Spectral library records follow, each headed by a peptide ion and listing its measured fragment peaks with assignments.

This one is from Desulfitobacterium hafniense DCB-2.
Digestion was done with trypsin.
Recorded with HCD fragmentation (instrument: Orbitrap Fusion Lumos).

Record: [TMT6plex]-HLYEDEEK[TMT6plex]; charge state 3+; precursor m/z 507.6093
peak_mz = 102.056 | y = 109 | annotation = imm(E)
peak_mz = 110.072 | y = 20 | annotation = imm(H)
peak_mz = 119.050 | y = 15
peak_mz = 136.077 | y = 829 | annotation = imm(Y)
peak_mz = 147.045 | y = 14
peak_mz = 170.122 | y = 27
peak_mz = 173.151 | y = 39
peak_mz = 175.120 | y = 22
peak_mz = 175.158 | y = 15
peak_mz = 176.161 | y = 46
peak_mz = 178.252 | y = 46
peak_mz = 181.062 | y = 33
peak_mz = 184.120 | y = 42 | annotation = b1^2
peak_mz = 188.161 | y = 22
peak_mz = 199.073 | y = 33
peak_mz = 217.083 | y = 71 | annotation = internal ED-28
peak_mz = 226.665 | y = 21
peak_mz = 227.068 | y = 36 | annotation = internal ED-18
peak_mz = 230.172 | y = 436 | annotation = intact tag
peak_mz = 240.662 | y = 44 | annotation = b2^2
peak_mz = 241.084 | y = 27
peak_mz = 244.159 | y = 25 | annotation = y2-18^2
peak_mz = 245.079 | y = 57 | annotation = internal ED
peak_mz = 249.162 | y = 33
peak_mz = 265.120 | y = 58 | annotation = internal YE-28
peak_mz = 273.172 | y = 39
peak_mz = 293.115 | y = 47 | annotation = internal YE
peak_mz = 301.210 | y = 16
peak_mz = 308.197 | y = 171
peak_mz = 322.194 | y = 47 | annotation = b3^2
peak_mz = 339.237 | y = 141 | annotation = a1
peak_mz = 366.229 | y = 20
peak_mz = 367.232 | y = 999 | annotation = b1
peak_mz = 372.719 | y = 16
peak_mz = 375.275 | y = 17
peak_mz = 376.279 | y = 489 | annotation = y1
peak_mz = 377.209 | y = 30
peak_mz = 386.716 | y = 34 | annotation = b4^2
peak_mz = 393.813 | y = 15
peak_mz = 400.279 | y = 17
peak_mz = 408.143 | y = 30 | annotation = internal YED
peak_mz = 436.327 | y = 20
peak_mz = 444.230 | y = 64 | annotation = b5^2
peak_mz = 452.322 | y = 100 | annotation = a2
peak_mz = 480.317 | y = 794 | annotation = b2
peak_mz = 487.312 | y = 90 | annotation = y2-18
peak_mz = 491.307 | y = 25
peak_mz = 505.322 | y = 356 | annotation = y2
peak_mz = 598.344 | y = 24
peak_mz = 615.387 | y = 35 | annotation = a3
peak_mz = 616.355 | y = 110 | annotation = y3-18
peak_mz = 624.360 | y = 33
peak_mz = 634.366 | y = 211 | annotation = y3
peak_mz = 643.382 | y = 125 | annotation = b3
peak_mz = 688.359 | y = 22
peak_mz = 731.383 | y = 25 | annotation = y4-18
peak_mz = 749.393 | y = 224 | annotation = y4
peak_mz = 772.424 | y = 53 | annotation = b4
peak_mz = 789.407 | y = 21
peak_mz = 842.416 | y = 23
peak_mz = 860.426 | y = 78 | annotation = y5-18
peak_mz = 878.437 | y = 96 | annotation = y5
peak_mz = 887.452 | y = 88 | annotation = b5
peak_mz = 1042.503 | y = 15
Posterior probability: 99%

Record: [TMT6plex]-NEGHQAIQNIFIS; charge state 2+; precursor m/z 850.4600
peak_mz = 101.072 | y = 32 | annotation = imm(Q)
peak_mz = 110.072 | y = 44 | annotation = imm(H)
peak_mz = 120.082 | y = 35 | annotation = imm(F)
peak_mz = 178.249 | y = 61
peak_mz = 178.256 | y = 66
peak_mz = 198.089 | y = 18
peak_mz = 200.104 | y = 21 | annotation = internal QA
peak_mz = 200.141 | y = 33 | annotation = internal NI-28
peak_mz = 225.099 | y = 29
peak_mz = 226.084 | y = 31
peak_mz = 228.136 | y = 31 | annotation = internal NI
peak_mz = 230.172 | y = 75 | annotation = intact tag
peak_mz = 233.166 | y = 60 | annotation = internal IF-28
peak_mz = 242.152 | y = 27 | annotation = internal IQ
peak_mz = 243.110 | y = 109 | annotation = internal QN
peak_mz = 261.161 | y = 25 | annotation = internal IF
peak_mz = 311.173 | y = 25
peak_mz = 313.189 | y = 30 | annotation = internal QAI
peak_mz = 320.176 | y = 80
peak_mz = 334.174 | y = 136
peak_mz = 338.185 | y = 18
peak_mz = 339.169 | y = 32
peak_mz = 342.688 | y = 166
peak_mz = 344.216 | y = 25 | annotation = b1
peak_mz = 356.195 | y = 76 | annotation = internal IQN
peak_mz = 384.207 | y = 113
peak_mz = 389.198 | y = 21
peak_mz = 393.237 | y = 26
peak_mz = 398.204 | y = 746
peak_mz = 411.212 | y = 30
peak_mz = 419.725 | y = 48
peak_mz = 424.718 | y = 35 | annotation = b6-18^2
peak_mz = 425.210 | y = 35 | annotation = b6-17^2
peak_mz = 433.723 | y = 999 | annotation = b6^2
peak_mz = 467.756 | y = 23
peak_mz = 473.260 | y = 59 | annotation = b2
peak_mz = 476.268 | y = 145
peak_mz = 481.752 | y = 19 | annotation = b7-17^2
peak_mz = 490.265 | y = 242 | annotation = b7^2
peak_mz = 498.779 | y = 52
peak_mz = 530.282 | y = 134 | annotation = b3
peak_mz = 540.298 | y = 30
peak_mz = 545.782 | y = 30 | annotation = b8-17^2
peak_mz = 554.295 | y = 227 | annotation = b8^2
peak_mz = 588.806 | y = 52
peak_mz = 597.319 | y = 64
peak_mz = 602.313 | y = 21 | annotation = b9-18^2
peak_mz = 602.804 | y = 71 | annotation = b9-17^2
peak_mz = 611.317 | y = 271 | annotation = b9^2
peak_mz = 623.353 | y = 21
peak_mz = 639.347 | y = 110 | annotation = a4
peak_mz = 645.348 | y = 19
peak_mz = 667.341 | y = 340 | annotation = b4
peak_mz = 667.859 | y = 36 | annotation = b10^2
peak_mz = 684.368 | y = 57
peak_mz = 708.365 | y = 27
peak_mz = 767.406 | y = 57 | annotation = a5
peak_mz = 795.401 | y = 245 | annotation = b5
peak_mz = 838.444 | y = 32 | annotation = a6
peak_mz = 866.438 | y = 269 | annotation = b6
peak_mz = 951.528 | y = 45 | annotation = a7
peak_mz = 979.523 | y = 143 | annotation = b7
peak_mz = 1107.581 | y = 27 | annotation = b8
peak_mz = 1221.625 | y = 25 | annotation = b9
Posterior probability: 99%

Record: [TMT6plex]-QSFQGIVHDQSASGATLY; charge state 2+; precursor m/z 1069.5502
peak_mz = 110.072 | y = 484 | annotation = imm(H)
peak_mz = 178.251 | y = 198
peak_mz = 178.257 | y = 49
peak_mz = 181.110 | y = 44
peak_mz = 187.145 | y = 124
peak_mz = 230.172 | y = 173 | annotation = intact tag
peak_mz = 237.137 | y = 107 | annotation = internal VH
peak_mz = 244.095 | y = 44 | annotation = internal DQ
peak_mz = 253.095 | y = 400 | annotation = internal HD
peak_mz = 270.122 | y = 44
peak_mz = 299.137 | y = 48
peak_mz = 313.116 | y = 49
peak_mz = 330.236 | y = 96 | annotation = a1
peak_mz = 352.164 | y = 145 | annotation = internal VHD
peak_mz = 356.159 | y = 49
peak_mz = 358.232 | y = 258 | annotation = b1
peak_mz = 363.144 | y = 94
peak_mz = 381.155 | y = 145 | annotation = internal HDQ
peak_mz = 389.212 | y = 103
peak_mz = 417.269 | y = 46 | annotation = a2
peak_mz = 440.193 | y = 49
peak_mz = 445.265 | y = 223 | annotation = b2
peak_mz = 445.754 | y = 62
peak_mz = 450.176 | y = 68
peak_mz = 468.187 | y = 82 | annotation = internal HDQS
peak_mz = 480.223 | y = 45 | annotation = internal VHDQ
peak_mz = 550.322 | y = 45
peak_mz = 563.819 | y = 110
peak_mz = 564.344 | y = 47 | annotation = a3
peak_mz = 585.338 | y = 44
peak_mz = 592.334 | y = 195 | annotation = b3
peak_mz = 609.361 | y = 44
peak_mz = 621.333 | y = 226 | annotation = b9^2
peak_mz = 621.834 | y = 389
peak_mz = 629.845 | y = 84
peak_mz = 630.347 | y = 169
peak_mz = 671.363 | y = 47
peak_mz = 671.867 | y = 92
peak_mz = 685.363 | y = 150 | annotation = b10^2
peak_mz = 685.864 | y = 231 | annotation = b10^2 13C
peak_mz = 692.398 | y = 82 | annotation = a4
peak_mz = 715.383 | y = 58
peak_mz = 719.873 | y = 117 | annotation = b11-18^2
peak_mz = 720.388 | y = 278 | annotation = b4
peak_mz = 728.879 | y = 66 | annotation = b11^2
peak_mz = 729.380 | y = 154
peak_mz = 755.892 | y = 90
peak_mz = 764.899 | y = 74
peak_mz = 777.415 | y = 999 | annotation = b5
peak_mz = 799.410 | y = 151
peak_mz = 827.920 | y = 125
peak_mz = 836.925 | y = 92
peak_mz = 862.505 | y = 492 | annotation = a6
peak_mz = 872.444 | y = 53
peak_mz = 873.474 | y = 64 | annotation = b6-17
peak_mz = 890.500 | y = 966 | annotation = b6
peak_mz = 913.964 | y = 65
peak_mz = 961.575 | y = 96 | annotation = a7
peak_mz = 973.541 | y = 49
peak_mz = 989.569 | y = 835 | annotation = b7
peak_mz = 1126.628 | y = 89 | annotation = b8
peak_mz = 1127.632 | y = 94 | annotation = b8 13C
peak_mz = 1241.652 | y = 55 | annotation = b9
peak_mz = 1242.659 | y = 140
Posterior probability: 99%

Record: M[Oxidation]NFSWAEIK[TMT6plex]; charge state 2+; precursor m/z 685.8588
peak_mz = 110.072 | y = 90
peak_mz = 120.082 | y = 118 | annotation = imm(F)
peak_mz = 153.067 | y = 51
peak_mz = 158.094 | y = 41
peak_mz = 159.093 | y = 82 | annotation = imm(W)
peak_mz = 175.120 | y = 201
peak_mz = 178.254 | y = 119
peak_mz = 181.062 | y = 60
peak_mz = 198.089 | y = 124 | annotation = b2-64
peak_mz = 215.141 | y = 62
peak_mz = 217.066 | y = 241
peak_mz = 230.172 | y = 319 | annotation = intact tag
peak_mz = 243.136 | y = 61
peak_mz = 245.061 | y = 131 | annotation = b2-17
peak_mz = 256.095 | y = 37
peak_mz = 262.088 | y = 352 | annotation = b2
peak_mz = 272.105 | y = 40
peak_mz = 272.174 | y = 121
peak_mz = 274.121 | y = 52
peak_mz = 282.126 | y = 35
peak_mz = 284.126 | y = 34
peak_mz = 305.163 | y = 60
peak_mz = 313.210 | y = 42
peak_mz = 322.190 | y = 161
peak_mz = 327.148 | y = 51
peak_mz = 328.132 | y = 117
peak_mz = 345.159 | y = 136 | annotation = b3-64
peak_mz = 376.279 | y = 422 | annotation = y1
peak_mz = 392.131 | y = 46 | annotation = b3-17
peak_mz = 409.157 | y = 178 | annotation = b3
peak_mz = 415.165 | y = 33
peak_mz = 461.153 | y = 35
peak_mz = 489.285 | y = 37
peak_mz = 489.364 | y = 260 | annotation = y2
peak_mz = 578.860 | y = 154
peak_mz = 596.329 | y = 102
peak_mz = 600.396 | y = 48 | annotation = y3-18
peak_mz = 603.907 | y = 44
peak_mz = 608.871 | y = 35
peak_mz = 618.408 | y = 263 | annotation = y3
peak_mz = 621.879 | y = 999
peak_mz = 646.366 | y = 66
peak_mz = 647.429 | y = 62
peak_mz = 653.878 | y = 154
peak_mz = 660.327 | y = 35
peak_mz = 689.445 | y = 429 | annotation = y4
peak_mz = 695.398 | y = 92
peak_mz = 701.441 | y = 34
peak_mz = 759.396 | y = 44
peak_mz = 770.399 | y = 37
peak_mz = 776.471 | y = 40
peak_mz = 808.483 | y = 108
peak_mz = 872.482 | y = 47
peak_mz = 875.525 | y = 169 | annotation = y5
peak_mz = 921.568 | y = 54
peak_mz = 930.547 | y = 106
peak_mz = 962.557 | y = 257 | annotation = y6
peak_mz = 980.537 | y = 198
peak_mz = 1013.583 | y = 63
peak_mz = 1084.622 | y = 94
peak_mz = 1085.622 | y = 128
peak_mz = 1087.633 | y = 146
peak_mz = 1108.632 | y = 40
peak_mz = 1109.629 | y = 59 | annotation = y7
Posterior probability: 99%

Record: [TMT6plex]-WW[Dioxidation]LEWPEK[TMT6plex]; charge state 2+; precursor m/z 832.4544
peak_mz = 110.072 | y = 76
peak_mz = 158.137 | y = 17
peak_mz = 159.093 | y = 108 | annotation = imm(W)
peak_mz = 159.134 | y = 21
peak_mz = 174.056 | y = 25
peak_mz = 175.158 | y = 22
peak_mz = 176.161 | y = 109
peak_mz = 178.248 | y = 31
peak_mz = 178.255 | y = 94
peak_mz = 188.161 | y = 149
peak_mz = 202.051 | y = 21
peak_mz = 218.152 | y = 25
peak_mz = 229.169 | y = 30
peak_mz = 230.172 | y = 999 | annotation = intact tag
peak_mz = 248.183 | y = 20
peak_mz = 304.168 | y = 52 | annotation = internal W[Dioxidation]L-28
peak_mz = 313.246 | y = 23
peak_mz = 329.184 | y = 23
peak_mz = 330.273 | y = 17
peak_mz = 331.256 | y = 18
peak_mz = 332.163 | y = 43 | annotation = internal W[Dioxidation]L
peak_mz = 376.279 | y = 404 | annotation = y1
peak_mz = 388.258 | y = 138 | annotation = a1
peak_mz = 393.237 | y = 26
peak_mz = 405.160 | y = 24
peak_mz = 416.253 | y = 191 | annotation = b1
peak_mz = 433.280 | y = 277
peak_mz = 444.249 | y = 74
peak_mz = 445.247 | y = 48
peak_mz = 459.170 | y = 37
peak_mz = 461.207 | y = 31 | annotation = internal W[Dioxidation]LE
peak_mz = 476.196 | y = 35
peak_mz = 505.323 | y = 74 | annotation = y2
peak_mz = 584.365 | y = 23 | annotation = y3-18
peak_mz = 586.324 | y = 17
peak_mz = 602.376 | y = 917 | annotation = y3
peak_mz = 606.328 | y = 167 | annotation = a2
peak_mz = 630.330 | y = 28
peak_mz = 634.324 | y = 458 | annotation = b2
peak_mz = 635.365 | y = 41
peak_mz = 706.403 | y = 74
peak_mz = 719.413 | y = 203 | annotation = a3
peak_mz = 747.408 | y = 269 | annotation = b3
peak_mz = 771.428 | y = 33 | annotation = y4-17
peak_mz = 788.456 | y = 334 | annotation = y4
peak_mz = 819.488 | y = 47
peak_mz = 848.456 | y = 279 | annotation = a4
peak_mz = 876.451 | y = 890 | annotation = b4
peak_mz = 899.488 | y = 26 | annotation = y5-18
peak_mz = 917.500 | y = 96 | annotation = y5
peak_mz = 933.474 | y = 18
peak_mz = 948.531 | y = 99
peak_mz = 1016.529 | y = 17
peak_mz = 1018.542 | y = 30
peak_mz = 1030.584 | y = 75 | annotation = y6
peak_mz = 1034.536 | y = 251 | annotation = a5
peak_mz = 1062.534 | y = 205 | annotation = b5
peak_mz = 1231.627 | y = 110 | annotation = y7-17
peak_mz = 1248.654 | y = 38 | annotation = y7
peak_mz = 1288.627 | y = 51 | annotation = b7
peak_mz = 1306.645 | y = 18
peak_mz = 1434.730 | y = 25
peak_mz = 1488.753 | y = 20
peak_mz = 1505.770 | y = 141
Posterior probability: 90%

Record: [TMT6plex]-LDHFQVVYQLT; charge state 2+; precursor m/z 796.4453
peak_mz = 101.072 | y = 48 | annotation = imm(Q)
peak_mz = 110.072 | y = 24 | annotation = imm(H)
peak_mz = 120.066 | y = 28 | annotation = y1
peak_mz = 120.082 | y = 151 | annotation = imm(F)
peak_mz = 136.077 | y = 136 | annotation = imm(Y)
peak_mz = 165.103 | y = 13
peak_mz = 178.251 | y = 72
peak_mz = 181.098 | y = 49
peak_mz = 182.130 | y = 11
peak_mz = 183.114 | y = 11
peak_mz = 196.146 | y = 16
peak_mz = 197.130 | y = 24
peak_mz = 200.141 | y = 21 | annotation = internal QV-28
peak_mz = 214.156 | y = 29
peak_mz = 215.141 | y = 14 | annotation = y2-18
peak_mz = 224.141 | y = 16
peak_mz = 228.136 | y = 18 | annotation = internal QV
peak_mz = 230.172 | y = 29 | annotation = intact tag
peak_mz = 233.151 | y = 21 | annotation = y2
peak_mz = 235.146 | y = 28 | annotation = internal VY-28
peak_mz = 263.141 | y = 17 | annotation = internal VY
peak_mz = 275.105 | y = 19
peak_mz = 276.136 | y = 52 | annotation = internal FQ
peak_mz = 284.179 | y = 34
peak_mz = 292.131 | y = 98 | annotation = internal YQ
peak_mz = 298.176 | y = 154
peak_mz = 315.262 | y = 11 | annotation = a1
peak_mz = 326.173 | y = 19
peak_mz = 343.200 | y = 20 | annotation = y3-18
peak_mz = 343.257 | y = 14 | annotation = b1
peak_mz = 357.713 | y = 62
peak_mz = 360.284 | y = 20
peak_mz = 363.222 | y = 16
peak_mz = 371.219 | y = 11
peak_mz = 371.711 | y = 172
peak_mz = 380.224 | y = 165
peak_mz = 400.165 | y = 12 | annotation = internal DHF
peak_mz = 421.743 | y = 186
peak_mz = 426.735 | y = 35 | annotation = b5-18^2
peak_mz = 435.241 | y = 13
peak_mz = 435.741 | y = 999 | annotation = b5^2
peak_mz = 458.285 | y = 259 | annotation = b2
peak_mz = 462.764 | y = 34
peak_mz = 471.278 | y = 175
peak_mz = 476.270 | y = 13 | annotation = b6-18^2
peak_mz = 476.762 | y = 21 | annotation = b6-17^2
peak_mz = 485.275 | y = 358 | annotation = b6^2
peak_mz = 520.813 | y = 32
peak_mz = 534.810 | y = 59 | annotation = b7^2
peak_mz = 567.351 | y = 52 | annotation = a3
peak_mz = 595.345 | y = 402 | annotation = b3
peak_mz = 714.419 | y = 71 | annotation = a4
peak_mz = 724.403 | y = 12 | annotation = b4-18
peak_mz = 741.426 | y = 10
peak_mz = 742.414 | y = 303 | annotation = b4
peak_mz = 759.441 | y = 35
peak_mz = 842.480 | y = 59 | annotation = a5
peak_mz = 870.474 | y = 255 | annotation = b5
peak_mz = 941.548 | y = 60 | annotation = a6
peak_mz = 969.543 | y = 139 | annotation = b6
peak_mz = 1040.619 | y = 16 | annotation = a7
peak_mz = 1068.613 | y = 84 | annotation = b7
peak_mz = 1231.678 | y = 17 | annotation = b8
Posterior probability: 99%